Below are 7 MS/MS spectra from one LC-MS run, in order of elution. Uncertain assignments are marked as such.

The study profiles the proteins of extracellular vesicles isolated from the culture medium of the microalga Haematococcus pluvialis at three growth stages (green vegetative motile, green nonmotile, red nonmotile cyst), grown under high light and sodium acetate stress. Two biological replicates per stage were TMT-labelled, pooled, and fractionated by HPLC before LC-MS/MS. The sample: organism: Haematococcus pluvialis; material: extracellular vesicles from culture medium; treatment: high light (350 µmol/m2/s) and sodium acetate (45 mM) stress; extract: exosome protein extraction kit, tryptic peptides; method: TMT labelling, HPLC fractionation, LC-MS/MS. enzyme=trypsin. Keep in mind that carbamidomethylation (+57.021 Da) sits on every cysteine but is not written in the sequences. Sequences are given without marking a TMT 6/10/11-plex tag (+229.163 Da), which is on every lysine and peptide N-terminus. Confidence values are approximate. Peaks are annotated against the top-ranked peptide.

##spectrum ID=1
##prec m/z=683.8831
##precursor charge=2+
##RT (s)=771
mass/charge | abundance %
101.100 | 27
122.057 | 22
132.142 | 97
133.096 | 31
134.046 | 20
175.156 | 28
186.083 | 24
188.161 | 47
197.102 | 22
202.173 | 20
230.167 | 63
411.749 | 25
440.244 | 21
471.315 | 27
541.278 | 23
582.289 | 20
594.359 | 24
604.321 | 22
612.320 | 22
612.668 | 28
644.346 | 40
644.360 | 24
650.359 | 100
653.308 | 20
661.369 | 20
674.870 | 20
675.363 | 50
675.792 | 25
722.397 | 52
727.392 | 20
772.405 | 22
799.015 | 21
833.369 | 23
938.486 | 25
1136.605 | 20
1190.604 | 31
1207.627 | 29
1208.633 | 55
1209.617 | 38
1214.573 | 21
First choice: not identified

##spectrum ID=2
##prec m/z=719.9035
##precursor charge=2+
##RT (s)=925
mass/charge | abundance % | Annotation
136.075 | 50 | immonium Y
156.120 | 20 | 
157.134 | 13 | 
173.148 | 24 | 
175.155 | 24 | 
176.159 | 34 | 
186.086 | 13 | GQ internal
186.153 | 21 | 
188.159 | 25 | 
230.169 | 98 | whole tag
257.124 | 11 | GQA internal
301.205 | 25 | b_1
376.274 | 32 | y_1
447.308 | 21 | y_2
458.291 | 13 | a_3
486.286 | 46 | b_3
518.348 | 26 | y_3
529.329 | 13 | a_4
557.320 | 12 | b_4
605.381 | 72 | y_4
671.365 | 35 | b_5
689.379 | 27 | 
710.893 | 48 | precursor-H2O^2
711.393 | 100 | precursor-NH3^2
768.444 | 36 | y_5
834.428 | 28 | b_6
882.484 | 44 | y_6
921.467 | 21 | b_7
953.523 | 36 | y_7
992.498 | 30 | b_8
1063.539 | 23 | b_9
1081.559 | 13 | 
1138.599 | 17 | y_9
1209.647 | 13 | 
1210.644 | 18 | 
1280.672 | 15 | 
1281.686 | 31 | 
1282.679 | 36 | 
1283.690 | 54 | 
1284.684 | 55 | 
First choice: AGQANYSAAK
Posterior probability: 99%

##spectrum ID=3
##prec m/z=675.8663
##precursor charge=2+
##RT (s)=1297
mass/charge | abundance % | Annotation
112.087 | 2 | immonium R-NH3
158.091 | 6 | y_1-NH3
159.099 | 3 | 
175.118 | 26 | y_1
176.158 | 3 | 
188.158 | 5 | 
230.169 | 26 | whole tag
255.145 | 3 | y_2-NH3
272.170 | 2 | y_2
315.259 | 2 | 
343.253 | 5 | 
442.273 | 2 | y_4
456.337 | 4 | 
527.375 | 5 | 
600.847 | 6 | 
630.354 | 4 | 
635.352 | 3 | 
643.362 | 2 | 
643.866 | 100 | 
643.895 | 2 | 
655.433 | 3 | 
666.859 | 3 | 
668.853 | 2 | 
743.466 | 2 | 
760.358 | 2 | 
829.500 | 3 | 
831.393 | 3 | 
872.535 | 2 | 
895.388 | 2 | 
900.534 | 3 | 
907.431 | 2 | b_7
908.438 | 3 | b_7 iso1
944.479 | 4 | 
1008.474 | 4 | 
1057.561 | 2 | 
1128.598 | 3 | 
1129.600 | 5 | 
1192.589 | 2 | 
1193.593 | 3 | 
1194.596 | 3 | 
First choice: GGYVGEDAVPR via the M+2 peak
Posterior probability: 30%

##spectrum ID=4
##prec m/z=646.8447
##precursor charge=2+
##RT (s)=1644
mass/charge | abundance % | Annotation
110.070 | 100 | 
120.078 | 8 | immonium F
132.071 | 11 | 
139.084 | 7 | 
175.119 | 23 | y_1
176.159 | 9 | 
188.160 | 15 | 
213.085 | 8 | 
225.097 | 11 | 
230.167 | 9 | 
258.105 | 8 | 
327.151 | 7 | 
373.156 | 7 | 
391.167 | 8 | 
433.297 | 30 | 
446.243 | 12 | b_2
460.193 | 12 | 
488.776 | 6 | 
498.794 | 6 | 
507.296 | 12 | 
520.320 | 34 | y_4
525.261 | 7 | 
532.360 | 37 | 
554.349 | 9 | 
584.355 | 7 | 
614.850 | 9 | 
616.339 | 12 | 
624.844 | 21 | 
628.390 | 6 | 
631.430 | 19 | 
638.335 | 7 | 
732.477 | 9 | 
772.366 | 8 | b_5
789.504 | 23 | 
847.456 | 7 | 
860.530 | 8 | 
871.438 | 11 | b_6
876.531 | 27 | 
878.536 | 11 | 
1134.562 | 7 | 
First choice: TDNPDVVFR via the M+1 peak
Posterior probability: 98%

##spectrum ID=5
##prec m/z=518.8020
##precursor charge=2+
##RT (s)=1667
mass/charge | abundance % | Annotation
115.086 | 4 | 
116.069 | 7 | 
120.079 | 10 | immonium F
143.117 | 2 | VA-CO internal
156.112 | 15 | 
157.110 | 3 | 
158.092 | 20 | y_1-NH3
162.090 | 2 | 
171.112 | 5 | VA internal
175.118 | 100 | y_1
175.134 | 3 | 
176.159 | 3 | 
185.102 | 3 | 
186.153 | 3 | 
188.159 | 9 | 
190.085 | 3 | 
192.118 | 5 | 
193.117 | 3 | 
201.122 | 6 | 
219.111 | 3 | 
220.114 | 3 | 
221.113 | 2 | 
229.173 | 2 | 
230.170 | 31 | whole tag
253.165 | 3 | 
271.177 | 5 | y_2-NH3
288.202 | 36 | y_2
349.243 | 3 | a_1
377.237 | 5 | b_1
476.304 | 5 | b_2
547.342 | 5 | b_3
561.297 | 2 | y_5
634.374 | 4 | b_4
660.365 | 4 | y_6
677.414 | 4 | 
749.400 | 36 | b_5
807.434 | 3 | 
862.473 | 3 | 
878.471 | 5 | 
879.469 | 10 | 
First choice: FVASDIR
Posterior probability: 99%

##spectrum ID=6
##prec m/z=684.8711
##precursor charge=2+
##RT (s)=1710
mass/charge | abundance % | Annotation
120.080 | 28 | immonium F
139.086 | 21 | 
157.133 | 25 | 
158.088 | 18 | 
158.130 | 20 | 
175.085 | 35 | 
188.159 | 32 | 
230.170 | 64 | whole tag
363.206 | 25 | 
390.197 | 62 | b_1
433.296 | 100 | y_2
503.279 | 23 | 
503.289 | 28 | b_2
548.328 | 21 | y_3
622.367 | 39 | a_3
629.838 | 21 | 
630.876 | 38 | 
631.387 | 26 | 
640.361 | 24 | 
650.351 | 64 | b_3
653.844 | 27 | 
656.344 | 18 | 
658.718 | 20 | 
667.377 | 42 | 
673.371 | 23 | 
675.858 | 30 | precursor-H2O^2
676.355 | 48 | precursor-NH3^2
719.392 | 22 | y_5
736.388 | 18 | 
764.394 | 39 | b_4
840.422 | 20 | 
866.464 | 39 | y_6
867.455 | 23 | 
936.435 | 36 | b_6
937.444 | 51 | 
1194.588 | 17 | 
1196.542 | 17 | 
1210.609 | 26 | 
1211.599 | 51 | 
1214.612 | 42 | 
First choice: CIFNGN[Deamidated]GK
Posterior probability: 99%

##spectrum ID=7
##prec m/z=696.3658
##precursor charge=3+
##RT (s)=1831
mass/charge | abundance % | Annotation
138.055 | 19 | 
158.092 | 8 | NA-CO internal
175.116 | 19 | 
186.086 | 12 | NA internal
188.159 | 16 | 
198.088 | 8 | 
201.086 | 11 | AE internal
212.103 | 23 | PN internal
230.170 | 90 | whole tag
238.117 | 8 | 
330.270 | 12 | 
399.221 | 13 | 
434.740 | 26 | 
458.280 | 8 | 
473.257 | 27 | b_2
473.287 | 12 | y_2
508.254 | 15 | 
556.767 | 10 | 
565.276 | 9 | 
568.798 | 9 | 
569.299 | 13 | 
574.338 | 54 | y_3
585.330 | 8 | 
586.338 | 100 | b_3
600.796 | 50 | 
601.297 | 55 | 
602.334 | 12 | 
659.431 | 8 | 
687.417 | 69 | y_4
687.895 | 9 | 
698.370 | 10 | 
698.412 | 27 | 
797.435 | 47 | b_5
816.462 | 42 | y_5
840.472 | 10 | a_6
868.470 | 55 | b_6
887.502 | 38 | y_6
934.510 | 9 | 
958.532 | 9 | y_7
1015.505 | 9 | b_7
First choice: QDLPNAM[Oxidation]NAAEITD[Dehydrated]K
Posterior probability: 85%